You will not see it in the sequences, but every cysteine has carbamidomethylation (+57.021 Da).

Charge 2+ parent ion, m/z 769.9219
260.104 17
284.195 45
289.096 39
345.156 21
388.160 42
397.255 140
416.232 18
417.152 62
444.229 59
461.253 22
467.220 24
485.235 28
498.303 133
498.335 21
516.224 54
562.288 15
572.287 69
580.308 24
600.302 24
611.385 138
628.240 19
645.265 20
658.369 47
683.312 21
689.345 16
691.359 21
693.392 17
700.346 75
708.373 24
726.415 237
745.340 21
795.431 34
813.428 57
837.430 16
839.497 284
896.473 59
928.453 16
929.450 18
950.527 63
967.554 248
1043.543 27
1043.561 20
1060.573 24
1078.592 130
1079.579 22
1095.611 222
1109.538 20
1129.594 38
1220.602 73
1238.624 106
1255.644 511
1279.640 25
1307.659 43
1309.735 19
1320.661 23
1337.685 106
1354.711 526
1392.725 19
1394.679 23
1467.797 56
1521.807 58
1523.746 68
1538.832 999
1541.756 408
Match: AIVCQQLDLTHLK
Est. probability: 99%
Elemental formula: C67H115N19O20S
Calculated mass: 1537.8286 Da
Share of listed intensity explained: 77%
Bond coverage: 12 of 12
Protein match: ATP-binding cassette sub-family E member 1 (Abce1, P61222)
Position in protein: 198-210
Species: Mus musculus
Measured neutral mass: 1537.829 Da
Termini: one end was not made by the enzyme
Residues whose order the peaks leave open: none
Ion assignments:
260.104 17 internal-VC
284.195 45 b3
289.096 39 internal-CQ
345.156 21 none
388.160 42 none
397.255 140 y3
416.232 18 a4
417.152 62 internal-CQQ
444.229 59 b4
461.253 22 none
467.220 24 none
485.235 28 internal-QQLD
498.303 133 y4
498.335 21 none
516.224 54 internal-VCQQ
562.288 15 none
572.287 69 b5
580.308 24 none
600.302 24 none
611.385 138 y5
628.240 19 none
645.265 20 none
658.369 47 none
683.312 21 b6-NH3
689.345 16 none
691.359 21 none
693.392 17 none
700.346 75 b6
708.373 24 none
726.415 237 y6
745.340 21 none
795.431 34 none
813.428 57 b7
837.430 16 none
839.497 284 y7
896.473 59 none
928.453 16 b8
929.450 18 b8 M+1
950.527 63 y8-NH3
967.554 248 y8
1043.543 27 none
1043.561 20 none
1060.573 24 none
1078.592 130 y9-NH3
1079.579 22 none
1095.611 222 y9
1109.538 20 none
1129.594 38 none
1220.602 73 none
1238.624 106 y10-NH3
1255.644 511 y10
1279.640 25 b11
1307.659 43 none
1309.735 19 none
1320.661 23 none
1337.685 106 y11-NH3
1354.711 526 y11
1392.725 19 b12
1394.679 23 none
1467.797 56 y12
1521.807 58 none
1523.746 68 none
1538.832 999 precursor
1541.756 408 none

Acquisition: Sample organism: Mus musculus. Experimental condition: treatment: proximity-dependent biotinylation of Lima1 interactors; extract: anti-biotin antibody enrichment of biotinylated peptides. The peptides come from proteins digested with trypsin. Mass spectrometer: timsTOF Pro. Where isotope peaks gave a fragment's charge, it was converted to its singly charged m/z.